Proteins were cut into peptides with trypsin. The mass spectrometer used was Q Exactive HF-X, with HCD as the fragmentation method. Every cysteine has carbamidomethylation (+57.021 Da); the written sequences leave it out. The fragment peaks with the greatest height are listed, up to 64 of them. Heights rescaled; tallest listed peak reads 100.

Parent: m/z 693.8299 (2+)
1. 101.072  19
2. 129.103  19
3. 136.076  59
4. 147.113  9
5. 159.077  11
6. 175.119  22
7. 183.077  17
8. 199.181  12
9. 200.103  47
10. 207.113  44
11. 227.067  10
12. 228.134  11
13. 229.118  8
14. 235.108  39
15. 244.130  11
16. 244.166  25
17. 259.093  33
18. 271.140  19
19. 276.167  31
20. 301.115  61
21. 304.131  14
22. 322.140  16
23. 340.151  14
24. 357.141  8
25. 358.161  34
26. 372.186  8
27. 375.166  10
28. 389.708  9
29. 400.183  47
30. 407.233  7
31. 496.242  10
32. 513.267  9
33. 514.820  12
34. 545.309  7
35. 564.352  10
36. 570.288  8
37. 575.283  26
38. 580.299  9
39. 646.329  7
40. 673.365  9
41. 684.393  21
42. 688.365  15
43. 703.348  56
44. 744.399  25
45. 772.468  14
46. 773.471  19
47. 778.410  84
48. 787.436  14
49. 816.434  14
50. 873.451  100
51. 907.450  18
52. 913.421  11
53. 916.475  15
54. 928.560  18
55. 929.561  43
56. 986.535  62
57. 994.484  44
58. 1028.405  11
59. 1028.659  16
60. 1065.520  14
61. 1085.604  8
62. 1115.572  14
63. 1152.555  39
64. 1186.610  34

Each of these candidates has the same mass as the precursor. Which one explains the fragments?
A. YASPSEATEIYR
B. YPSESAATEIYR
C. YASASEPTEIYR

(C)
The b and y ion matches total 6 for A, 2 for B and 9 for C.

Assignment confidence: 99%
Explained peaks: y_6 = 778.41, Y immonium = 136.08, a_2 = 207.11, y_8 = 994.48, y_10 = 1152.56, b_2 = 235.11, y_1 = 175.12, y_7 = 907.45, b_3 = 322.14, y_9 = 1065.52, b_3-H2O = 304.13, b_4-H2O = 375.17, y_6++ = 389.71
Looks chimeric with: DGQVIGIGAGQQSR, 2+, precursor 693.36. Ions: b_3 = 301.12, b_4 = 400.18, b_5 = 513.27, b_6 = 570.29, y_6 = 646.33, y_7 = 703.35, y_8 = 816.43, y_9 = 873.45, y_10 = 986.54, y_11 = 1085.60